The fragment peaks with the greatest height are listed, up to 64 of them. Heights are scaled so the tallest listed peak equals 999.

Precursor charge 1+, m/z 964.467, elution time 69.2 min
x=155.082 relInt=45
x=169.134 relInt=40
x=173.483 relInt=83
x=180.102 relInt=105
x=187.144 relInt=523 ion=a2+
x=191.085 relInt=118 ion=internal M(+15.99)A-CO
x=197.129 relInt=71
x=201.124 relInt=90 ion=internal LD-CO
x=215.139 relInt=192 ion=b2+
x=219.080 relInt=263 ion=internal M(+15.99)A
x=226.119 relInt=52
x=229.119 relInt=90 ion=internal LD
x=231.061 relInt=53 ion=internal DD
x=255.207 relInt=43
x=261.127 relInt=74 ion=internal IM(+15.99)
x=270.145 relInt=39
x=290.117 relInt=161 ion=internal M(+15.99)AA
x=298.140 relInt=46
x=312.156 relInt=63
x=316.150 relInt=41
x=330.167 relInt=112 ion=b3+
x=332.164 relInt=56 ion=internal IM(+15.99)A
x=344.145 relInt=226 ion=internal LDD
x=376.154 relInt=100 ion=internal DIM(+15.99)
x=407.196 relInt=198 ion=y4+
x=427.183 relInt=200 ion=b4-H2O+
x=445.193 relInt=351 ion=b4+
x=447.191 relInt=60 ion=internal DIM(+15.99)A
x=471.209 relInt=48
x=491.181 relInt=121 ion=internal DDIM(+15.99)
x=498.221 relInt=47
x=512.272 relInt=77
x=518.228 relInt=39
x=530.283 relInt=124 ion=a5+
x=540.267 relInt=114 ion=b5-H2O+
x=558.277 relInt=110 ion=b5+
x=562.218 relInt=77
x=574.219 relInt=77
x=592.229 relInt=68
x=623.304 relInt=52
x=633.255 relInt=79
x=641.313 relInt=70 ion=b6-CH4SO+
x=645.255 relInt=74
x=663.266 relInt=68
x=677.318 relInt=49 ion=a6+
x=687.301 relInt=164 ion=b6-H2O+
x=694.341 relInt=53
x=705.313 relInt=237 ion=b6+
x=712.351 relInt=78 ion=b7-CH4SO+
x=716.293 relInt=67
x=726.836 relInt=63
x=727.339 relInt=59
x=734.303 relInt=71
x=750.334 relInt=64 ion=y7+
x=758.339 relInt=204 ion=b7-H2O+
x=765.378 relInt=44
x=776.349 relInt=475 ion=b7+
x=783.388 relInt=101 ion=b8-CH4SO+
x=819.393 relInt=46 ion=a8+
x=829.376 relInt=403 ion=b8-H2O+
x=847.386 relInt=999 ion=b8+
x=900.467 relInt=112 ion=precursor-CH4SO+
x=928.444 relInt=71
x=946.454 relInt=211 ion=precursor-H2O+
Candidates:
1) TLDDIM(+15.99)AAV | confident, 99%
Modifications: oxidation on M6
Cleavages seen: 7 of 8
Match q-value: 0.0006
Protein match: Ankyrin repeat domain-containing protein 17 (ANKRD17, O75179)
Residues: 1022-1030
Observed mass: 963.460 Da

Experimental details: Sampled organism(s): Homo sapiens. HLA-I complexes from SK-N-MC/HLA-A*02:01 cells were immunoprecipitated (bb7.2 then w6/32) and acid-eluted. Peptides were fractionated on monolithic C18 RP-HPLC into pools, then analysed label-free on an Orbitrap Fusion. Experimental condition: run type: fraction series; strain: SK-N-MC expressing HLA-A*02:01; material: cells; health: Ewing sarcoma; treatment: untreated; extract: HLA class I peptides (bb7.2 immunoprecipitation); fraction: 7. The peptides under study were measured in the absence of a protease digestion step. Run on Orbitrap Fusion.